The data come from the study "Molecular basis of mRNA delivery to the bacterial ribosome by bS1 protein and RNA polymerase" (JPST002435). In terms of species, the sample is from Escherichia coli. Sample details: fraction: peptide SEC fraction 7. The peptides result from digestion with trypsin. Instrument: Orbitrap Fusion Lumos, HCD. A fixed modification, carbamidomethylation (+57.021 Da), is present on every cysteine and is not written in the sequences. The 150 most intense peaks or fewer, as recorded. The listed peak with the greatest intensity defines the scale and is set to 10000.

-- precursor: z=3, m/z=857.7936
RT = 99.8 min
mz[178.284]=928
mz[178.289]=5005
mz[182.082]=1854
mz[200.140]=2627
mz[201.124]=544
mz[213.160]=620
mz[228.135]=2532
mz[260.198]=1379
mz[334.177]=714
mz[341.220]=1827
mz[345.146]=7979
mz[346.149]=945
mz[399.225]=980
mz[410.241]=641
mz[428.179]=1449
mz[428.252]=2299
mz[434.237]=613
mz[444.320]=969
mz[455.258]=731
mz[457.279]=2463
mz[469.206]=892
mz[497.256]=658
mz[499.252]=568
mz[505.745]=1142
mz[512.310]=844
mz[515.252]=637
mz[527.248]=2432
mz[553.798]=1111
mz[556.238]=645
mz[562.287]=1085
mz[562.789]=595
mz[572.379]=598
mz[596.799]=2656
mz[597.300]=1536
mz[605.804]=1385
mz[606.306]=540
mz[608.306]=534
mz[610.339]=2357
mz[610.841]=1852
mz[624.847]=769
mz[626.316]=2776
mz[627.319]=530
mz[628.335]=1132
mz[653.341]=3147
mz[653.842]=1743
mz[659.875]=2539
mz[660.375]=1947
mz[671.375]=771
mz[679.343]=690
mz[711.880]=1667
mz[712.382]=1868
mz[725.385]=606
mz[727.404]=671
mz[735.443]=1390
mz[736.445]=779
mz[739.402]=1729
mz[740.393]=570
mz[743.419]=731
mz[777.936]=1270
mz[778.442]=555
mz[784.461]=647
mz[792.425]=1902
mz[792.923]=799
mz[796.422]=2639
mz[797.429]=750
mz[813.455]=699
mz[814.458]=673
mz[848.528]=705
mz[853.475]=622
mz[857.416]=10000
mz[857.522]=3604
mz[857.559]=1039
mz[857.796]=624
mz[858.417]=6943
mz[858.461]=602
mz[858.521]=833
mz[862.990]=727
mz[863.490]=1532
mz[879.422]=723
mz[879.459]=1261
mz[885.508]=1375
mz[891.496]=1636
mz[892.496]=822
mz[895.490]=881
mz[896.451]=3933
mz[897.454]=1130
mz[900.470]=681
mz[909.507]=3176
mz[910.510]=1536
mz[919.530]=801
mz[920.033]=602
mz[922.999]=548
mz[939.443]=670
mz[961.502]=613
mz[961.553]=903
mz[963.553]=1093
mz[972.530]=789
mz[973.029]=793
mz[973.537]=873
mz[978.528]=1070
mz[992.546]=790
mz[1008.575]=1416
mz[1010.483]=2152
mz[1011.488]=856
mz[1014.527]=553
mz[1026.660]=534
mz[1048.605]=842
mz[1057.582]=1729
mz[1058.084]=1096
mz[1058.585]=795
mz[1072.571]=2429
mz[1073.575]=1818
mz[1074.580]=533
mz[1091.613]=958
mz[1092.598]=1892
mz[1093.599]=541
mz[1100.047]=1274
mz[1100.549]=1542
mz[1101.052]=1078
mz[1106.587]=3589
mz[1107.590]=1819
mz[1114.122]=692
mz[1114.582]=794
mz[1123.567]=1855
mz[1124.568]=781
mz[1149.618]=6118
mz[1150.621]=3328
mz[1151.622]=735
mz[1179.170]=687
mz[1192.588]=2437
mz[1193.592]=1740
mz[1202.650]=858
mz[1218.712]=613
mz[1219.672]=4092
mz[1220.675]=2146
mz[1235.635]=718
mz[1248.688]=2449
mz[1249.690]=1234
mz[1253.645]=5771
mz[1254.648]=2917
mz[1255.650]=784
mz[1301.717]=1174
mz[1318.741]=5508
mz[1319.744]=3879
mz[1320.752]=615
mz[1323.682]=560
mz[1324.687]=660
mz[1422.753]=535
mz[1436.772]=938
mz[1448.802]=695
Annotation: [(260.198, "y2"), (444.320, "y4"), (572.379, "y5"), (735.443, "y6"), (848.528, "y7"), (963.553, "y8"), (1092.598, "y9"), (1149.618, "y10"), (1248.688, "y11"), (624.847, "y11++"), (1448.802, "y13"), (939.443, "b8"), (1010.483, "b9"), (1123.567, "b10"), (1323.682, "b12"), (1422.753, "b13"), (1057.582, "y19-H2O++"), (1192.588, "b11-H2O"), (857.796, "precursor+++"), (736.445, "y6 isotope"), (1011.488, "b9 isotope"), (1058.084, "y19-H2O++ isotope"), (1058.585, "y19-H2O++ 2nd isotope"), (1093.599, "y9 isotope"), (1124.568, "b10 isotope"), (1150.621, "y10 isotope"), (1151.622, "y10 2nd isotope"), (1193.592, "b11-H2O isotope"), (1249.690, "y11 isotope"), (1324.687, "b12 isotope")]
First choice: VPENLEEQAISLVGEDLYQALIK
P(correct): 99%
Elemental formula: C115H187N27O39; Error: +4.3 ppm; Bonds covered: 12 of 22; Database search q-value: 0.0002; Stretches of unproven order: V1-Q8, S11-L12, A20-L21, I22-K23